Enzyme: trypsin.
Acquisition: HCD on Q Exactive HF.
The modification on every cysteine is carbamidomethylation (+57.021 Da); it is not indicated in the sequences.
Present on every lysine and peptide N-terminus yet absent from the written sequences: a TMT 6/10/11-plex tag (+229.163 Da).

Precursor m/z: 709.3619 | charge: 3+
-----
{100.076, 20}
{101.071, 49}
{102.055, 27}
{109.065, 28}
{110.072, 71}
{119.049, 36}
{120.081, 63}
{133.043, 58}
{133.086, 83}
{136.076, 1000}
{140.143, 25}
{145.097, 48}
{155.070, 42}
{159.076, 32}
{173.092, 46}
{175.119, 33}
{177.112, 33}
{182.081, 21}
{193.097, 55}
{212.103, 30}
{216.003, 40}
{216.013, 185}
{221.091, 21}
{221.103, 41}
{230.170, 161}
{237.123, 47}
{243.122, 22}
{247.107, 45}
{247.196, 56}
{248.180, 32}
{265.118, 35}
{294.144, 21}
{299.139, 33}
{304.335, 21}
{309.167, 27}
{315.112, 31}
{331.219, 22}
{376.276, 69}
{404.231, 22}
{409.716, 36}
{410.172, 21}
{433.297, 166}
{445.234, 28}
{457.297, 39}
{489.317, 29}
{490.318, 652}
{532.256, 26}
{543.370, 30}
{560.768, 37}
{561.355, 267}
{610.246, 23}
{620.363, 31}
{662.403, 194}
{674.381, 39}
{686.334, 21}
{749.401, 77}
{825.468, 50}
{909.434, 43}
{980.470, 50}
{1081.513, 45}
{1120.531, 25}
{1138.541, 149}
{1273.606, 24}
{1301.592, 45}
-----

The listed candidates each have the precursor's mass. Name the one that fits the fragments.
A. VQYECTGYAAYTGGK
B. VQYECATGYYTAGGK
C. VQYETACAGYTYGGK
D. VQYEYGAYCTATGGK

It's B: VQYECATGYYTAGGK. Matching b and y ions: 9 for A, 14 for B, 7 for C and 7 for D.

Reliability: 0.99
Annotated peaks:
| m/z | ion |
|---|---|
| 101.071 | Q immonium |
| 102.055 | E immonium |
| 133.043 | C(cam) immonium |
| 136.076 | Y immonium |
| 145.097 | int(AT-28) |
| 159.076 | int(TG) |
| 173.092 | int(AT) |
| 193.097 | int(GY-28) |
| 221.091 | int(GY) |
| 230.170 | intact tag |
| 237.123 | int(YT-28) |
| 247.107 | int(YT-18) |
| 265.118 | int(YT) |
| 376.276 | y(1) |
| 404.231 | y(6)-18(2+) |
| 433.297 | y(2) |
| 457.297 | b(2) |
| 490.318 | y(3) |
| 561.355 | y(4) |
| 620.363 | b(3) |
| 662.403 | y(5) |
| 749.401 | b(4) |
| 825.468 | y(6) |
| 909.434 | b(5) |
| 980.470 | b(6) |
| 1081.513 | b(7) |
| 1120.531 | b(8)-18 |
| 1138.541 | b(8) |
| 1273.606 | a(9) |
| 1301.592 | b(9) |